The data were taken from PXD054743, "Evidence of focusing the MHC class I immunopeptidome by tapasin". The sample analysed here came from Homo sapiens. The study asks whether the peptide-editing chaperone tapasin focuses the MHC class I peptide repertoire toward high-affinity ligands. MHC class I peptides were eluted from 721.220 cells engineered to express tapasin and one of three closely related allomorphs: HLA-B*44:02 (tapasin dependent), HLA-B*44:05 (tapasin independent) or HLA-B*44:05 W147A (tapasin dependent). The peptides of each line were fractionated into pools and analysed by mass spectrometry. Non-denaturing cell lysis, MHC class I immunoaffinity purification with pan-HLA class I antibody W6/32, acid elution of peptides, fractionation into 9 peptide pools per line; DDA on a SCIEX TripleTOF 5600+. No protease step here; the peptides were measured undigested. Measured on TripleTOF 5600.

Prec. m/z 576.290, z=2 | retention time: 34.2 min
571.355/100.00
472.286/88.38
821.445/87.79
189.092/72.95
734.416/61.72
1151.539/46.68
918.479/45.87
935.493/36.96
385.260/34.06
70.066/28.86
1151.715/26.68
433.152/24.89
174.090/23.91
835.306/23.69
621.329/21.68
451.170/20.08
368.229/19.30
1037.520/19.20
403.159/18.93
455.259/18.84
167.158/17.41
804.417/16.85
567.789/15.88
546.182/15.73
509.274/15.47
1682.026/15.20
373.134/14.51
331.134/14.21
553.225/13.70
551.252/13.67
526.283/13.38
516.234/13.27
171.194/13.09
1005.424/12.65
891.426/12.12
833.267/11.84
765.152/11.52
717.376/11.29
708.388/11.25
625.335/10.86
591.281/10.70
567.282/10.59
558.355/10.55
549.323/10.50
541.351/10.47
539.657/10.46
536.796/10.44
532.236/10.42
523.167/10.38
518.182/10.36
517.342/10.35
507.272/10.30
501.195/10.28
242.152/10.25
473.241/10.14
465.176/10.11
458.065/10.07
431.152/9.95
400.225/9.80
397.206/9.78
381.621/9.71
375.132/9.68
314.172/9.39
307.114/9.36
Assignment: SENSYVSPRI - 99%
Share of listed intensity explained: 35%
Cleavages seen: 5 of 9
Species: Homo sapiens
Order taken from the database: S1-E2, S7-I10
Peaks accounted for: P immonium at 70.066; y3-NH3 at 368.229; y4-NH3 at 455.259; y4 at 472.286; prec-H2O++ at 567.282; y5 at 571.355; y6 at 734.416; y7-NH3 at 804.417; y7 at 821.445; y8 at 935.493